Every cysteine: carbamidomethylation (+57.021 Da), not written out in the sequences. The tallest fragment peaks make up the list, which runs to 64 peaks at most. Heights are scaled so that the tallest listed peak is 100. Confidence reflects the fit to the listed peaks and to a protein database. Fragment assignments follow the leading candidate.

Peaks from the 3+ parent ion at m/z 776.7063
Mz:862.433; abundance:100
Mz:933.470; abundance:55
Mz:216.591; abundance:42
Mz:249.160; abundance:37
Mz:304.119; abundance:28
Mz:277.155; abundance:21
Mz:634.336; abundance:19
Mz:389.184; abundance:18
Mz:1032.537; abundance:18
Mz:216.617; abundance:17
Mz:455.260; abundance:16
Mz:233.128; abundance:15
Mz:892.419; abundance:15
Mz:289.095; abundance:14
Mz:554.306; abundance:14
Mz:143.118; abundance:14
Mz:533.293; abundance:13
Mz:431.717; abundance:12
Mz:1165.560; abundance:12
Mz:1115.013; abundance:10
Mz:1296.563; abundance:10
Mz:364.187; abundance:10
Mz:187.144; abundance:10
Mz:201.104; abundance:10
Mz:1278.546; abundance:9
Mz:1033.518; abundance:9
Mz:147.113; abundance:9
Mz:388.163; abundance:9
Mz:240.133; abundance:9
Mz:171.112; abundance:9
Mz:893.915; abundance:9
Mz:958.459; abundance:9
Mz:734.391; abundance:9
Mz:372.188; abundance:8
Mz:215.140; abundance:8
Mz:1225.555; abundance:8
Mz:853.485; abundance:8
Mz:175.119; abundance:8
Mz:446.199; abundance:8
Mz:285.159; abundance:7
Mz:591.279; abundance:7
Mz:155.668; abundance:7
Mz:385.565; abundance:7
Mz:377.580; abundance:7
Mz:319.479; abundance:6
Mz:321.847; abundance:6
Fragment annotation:
y8+	862.433
y9+	933.470
a2+	249.160
b2+	277.155
y6+	634.336
y10+	1032.537
internal AV-CO	143.118
y5+	533.293
y8++	431.717
b14+	1296.563
b3+	364.187
y1+	147.113
internal AV	171.112
b6-H2O+	591.279
Candidate: YLSSASSGETQGGAVAPMTGTVEK, probability 90%
Calculated mass: 2327.0951 Da | Precursor error: +0.8 ppm | Bonds covered: 8 of 23 | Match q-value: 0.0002 | Source protein: Methylcrotonoyl-CoA carboxylase subunit alpha, mitochondrial (MCCC1, E1BGC1) | Observed mass: 2327.097 Da

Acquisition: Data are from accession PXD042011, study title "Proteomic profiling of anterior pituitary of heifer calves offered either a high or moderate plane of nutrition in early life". Taxonomy: Bos taurus. Proteins were cut into peptides with trypsin. The peptide ions were fragmented by HCD; the mass spectrometer was Q Exactive HF.